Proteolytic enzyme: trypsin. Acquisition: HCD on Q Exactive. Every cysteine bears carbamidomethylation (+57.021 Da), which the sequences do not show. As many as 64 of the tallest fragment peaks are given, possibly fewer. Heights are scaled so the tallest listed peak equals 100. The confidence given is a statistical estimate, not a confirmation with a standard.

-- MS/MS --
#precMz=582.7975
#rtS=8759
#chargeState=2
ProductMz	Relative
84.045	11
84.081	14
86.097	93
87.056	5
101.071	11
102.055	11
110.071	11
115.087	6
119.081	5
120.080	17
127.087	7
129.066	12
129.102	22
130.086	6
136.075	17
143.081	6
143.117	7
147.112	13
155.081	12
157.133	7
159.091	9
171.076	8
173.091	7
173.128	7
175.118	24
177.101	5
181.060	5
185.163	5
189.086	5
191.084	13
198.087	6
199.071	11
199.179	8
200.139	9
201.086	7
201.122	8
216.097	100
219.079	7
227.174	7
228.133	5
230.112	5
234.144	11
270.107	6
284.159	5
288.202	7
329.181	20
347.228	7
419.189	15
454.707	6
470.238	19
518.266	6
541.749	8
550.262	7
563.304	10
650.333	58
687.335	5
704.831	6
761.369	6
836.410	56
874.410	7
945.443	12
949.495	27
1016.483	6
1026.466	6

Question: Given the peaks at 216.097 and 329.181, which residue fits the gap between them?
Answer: A difference of 113.084 is observed; it matches leucine or isoleucine (L/I), residue mass 113.084.

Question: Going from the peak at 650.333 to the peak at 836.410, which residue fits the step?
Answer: The interval measures 186.077 and matches tryptophan (W), residue mass 186.079.

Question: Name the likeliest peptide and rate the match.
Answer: TNLWSSELSK
Assignment confidence: confident
Could also be: n/a

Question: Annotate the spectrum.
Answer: 84.045: imm(E-18) | 84.081: imm(K-17) | 86.097: imm(L/I) | 87.056: imm(N) | 102.055: imm(E) | 129.102: y1-18 | 130.086: y1-17 | 147.112: y1 | 159.091: imm(W) | 173.128: internal-LS-28 | 198.087: b2-18 | 199.071: b2-17 | 200.139: internal-NL-28 | 201.122: internal-LS | 216.097: b2 | 228.133: internal-NL | 234.144: y2 | 329.181: b3 | 347.228: y3 | 563.304: y5 | 650.333: y6 | 836.410: y7 | 949.495: y8